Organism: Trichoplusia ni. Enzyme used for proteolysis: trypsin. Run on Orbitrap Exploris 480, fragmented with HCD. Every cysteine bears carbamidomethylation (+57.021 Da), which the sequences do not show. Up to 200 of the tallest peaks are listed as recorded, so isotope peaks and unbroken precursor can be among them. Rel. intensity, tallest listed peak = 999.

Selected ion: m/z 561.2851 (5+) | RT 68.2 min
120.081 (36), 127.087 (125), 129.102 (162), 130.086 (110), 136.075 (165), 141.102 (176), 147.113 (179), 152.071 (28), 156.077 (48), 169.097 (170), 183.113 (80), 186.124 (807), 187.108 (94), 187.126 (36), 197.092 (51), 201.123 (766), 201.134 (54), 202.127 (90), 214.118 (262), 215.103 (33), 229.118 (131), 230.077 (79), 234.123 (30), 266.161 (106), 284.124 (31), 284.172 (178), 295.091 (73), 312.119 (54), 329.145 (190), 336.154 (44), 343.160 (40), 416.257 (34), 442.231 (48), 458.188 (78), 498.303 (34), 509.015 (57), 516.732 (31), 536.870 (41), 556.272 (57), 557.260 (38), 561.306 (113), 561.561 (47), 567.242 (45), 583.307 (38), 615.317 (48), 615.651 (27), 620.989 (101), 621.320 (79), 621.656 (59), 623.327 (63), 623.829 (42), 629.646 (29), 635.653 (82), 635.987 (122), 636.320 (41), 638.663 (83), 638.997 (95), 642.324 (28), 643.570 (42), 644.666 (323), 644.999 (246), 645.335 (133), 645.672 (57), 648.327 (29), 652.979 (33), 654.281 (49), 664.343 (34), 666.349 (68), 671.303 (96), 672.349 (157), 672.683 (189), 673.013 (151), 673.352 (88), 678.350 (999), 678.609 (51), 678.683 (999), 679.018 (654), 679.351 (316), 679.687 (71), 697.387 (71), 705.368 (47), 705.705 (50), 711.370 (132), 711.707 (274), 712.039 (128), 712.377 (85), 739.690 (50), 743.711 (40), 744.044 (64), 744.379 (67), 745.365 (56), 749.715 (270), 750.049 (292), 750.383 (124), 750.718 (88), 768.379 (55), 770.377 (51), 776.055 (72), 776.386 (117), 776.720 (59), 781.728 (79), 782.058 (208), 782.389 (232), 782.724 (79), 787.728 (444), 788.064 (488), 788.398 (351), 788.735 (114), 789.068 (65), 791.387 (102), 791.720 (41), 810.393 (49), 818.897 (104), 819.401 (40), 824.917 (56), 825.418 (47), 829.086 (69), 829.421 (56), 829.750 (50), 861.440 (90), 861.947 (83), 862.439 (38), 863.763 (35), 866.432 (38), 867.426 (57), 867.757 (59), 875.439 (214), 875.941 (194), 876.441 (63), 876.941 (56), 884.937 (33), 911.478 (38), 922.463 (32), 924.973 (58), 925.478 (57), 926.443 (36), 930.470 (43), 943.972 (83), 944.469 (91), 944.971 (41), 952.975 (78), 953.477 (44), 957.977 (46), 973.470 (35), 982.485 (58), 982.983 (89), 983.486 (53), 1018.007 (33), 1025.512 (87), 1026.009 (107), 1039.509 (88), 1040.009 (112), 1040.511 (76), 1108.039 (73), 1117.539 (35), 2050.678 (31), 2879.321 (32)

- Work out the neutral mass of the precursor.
  It is 2801.389 Da, since (m/z − 1.00728) × 5 gives that value.

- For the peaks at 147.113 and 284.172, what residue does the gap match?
  The match is histidine (H): gap 137.059, residue mass 137.059.

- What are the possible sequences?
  {"NVDINDVTANCRVALRNESYTLHK": "confident"}

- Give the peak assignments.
  147.113: y1; 284.172: y2; 498.303: y4; 620.989: y15(3+); 644.666: y16(3+); 678.350: y17(3+); 711.370: y18(3+); 749.715: y19(3+); 787.728: y20(3+); 863.763: y22(3+); 214.118: b2; 329.145: b3; 442.231: b4; 556.272: b5; 671.303: b6; 129.102: y1-18; 130.086: y1-17; 266.161: y2-18; 973.470: y8-18; 922.463: y15-17(2+); 957.977: y16-17(2+); 197.092: b2-17; 312.119: b3-17; 186.124: a2; 183.113: int. VT-18; 187.108: int. VD-28; 201.123: int. VT; 215.103: int. VD; 229.118: int. DI; 230.077: int. ND; 343.160: int. DIN; 458.188: int. DIND; 136.075: imm(Y); 187.126: a2 13C; 202.127: int. VT 13C; 621.320: y15(3+) 13C; 621.656: y15(3+) 13C2; 644.999: y16(3+) 13C; 645.335: y16(3+) 13C2; 645.672: y16(3+) 13C3; 678.683: y17(3+) 13C; 679.018: y17(3+) 13C2; 679.351: y17(3+) 13C3; 711.707: y18(3+) 13C; 712.039: y18(3+) 13C2; 712.377: y18(3+) 13C3; 750.049: y19(3+) 13C; 750.383: y19(3+) 13C2; 750.718: y19(3+) 13C3; 788.064: y20(3+) 13C; 788.398: y20(3+) 13C2; 788.735: y20(3+) 13C3

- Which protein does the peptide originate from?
  26S proteasome regulatory subunit 8 (LOC113494351, A0A7E5VJT4), residues 98 to 121.

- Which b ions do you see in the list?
  b2, b3, b4, b5 and b6.

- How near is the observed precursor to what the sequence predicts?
  Calculated m/z: 561.2849; error: +0.4 ppm.